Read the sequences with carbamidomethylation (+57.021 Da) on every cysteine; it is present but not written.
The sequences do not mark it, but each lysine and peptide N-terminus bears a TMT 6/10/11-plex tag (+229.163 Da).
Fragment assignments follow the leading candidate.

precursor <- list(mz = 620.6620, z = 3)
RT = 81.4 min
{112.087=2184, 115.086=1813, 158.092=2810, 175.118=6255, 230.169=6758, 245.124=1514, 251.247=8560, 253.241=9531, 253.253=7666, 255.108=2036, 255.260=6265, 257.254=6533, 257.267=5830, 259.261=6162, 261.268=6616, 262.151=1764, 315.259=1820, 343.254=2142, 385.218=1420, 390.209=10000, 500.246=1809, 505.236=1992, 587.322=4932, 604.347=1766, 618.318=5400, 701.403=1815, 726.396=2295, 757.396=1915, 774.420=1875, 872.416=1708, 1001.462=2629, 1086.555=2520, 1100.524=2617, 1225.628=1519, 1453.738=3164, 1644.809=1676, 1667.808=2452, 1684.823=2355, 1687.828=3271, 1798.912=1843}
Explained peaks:
y1 175.118
y2 262.151
y3 390.209
y4 505.236
y5 618.318
y6 774.420
b1 343.254
b3 587.322
b7 1086.555
y1-NH3 158.092
y2-NH3 245.124
y6-NH3 757.396
y7-NH3 872.416
y8-NH3 1001.462
y9-NH3 1100.524
b4-NH3 726.396
b8-NH3 1225.628
b10-NH3 1453.738
a1 315.259
internal-RVE 385.218
internal-EDRV 500.246
immonium R-NH3 112.087
intact tag 230.169
Best candidate: LEDRVEDRLDQSR
Match probability: 0.99
Alternatives: n/a
Mods: only the fixed ones; Molecular formula: C73[13C]4H131N24[15N]O28; Monoisotopic mass: 1858.9700 Da; Intensity explained: 48%; Bond coverage: 8 of 12; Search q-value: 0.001; Observed mass: 1858.964 Da; Stretches of unproven order: E2-D3, R4-D7

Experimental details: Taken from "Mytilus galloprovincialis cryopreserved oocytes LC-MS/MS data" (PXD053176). The analysed material came from Mytilus galloprovincialis. Sample conditions: material: oocytes; multiplexed conditions: seawater control, DMSO 1.5 M, ethylene glycol 1.5 M, each cryoprotectant with flash freezing or monitored slow freezing; fraction: 1. Proteins were cut into peptides with trypsin. The instrument used was LTQ Orbitrap Elite.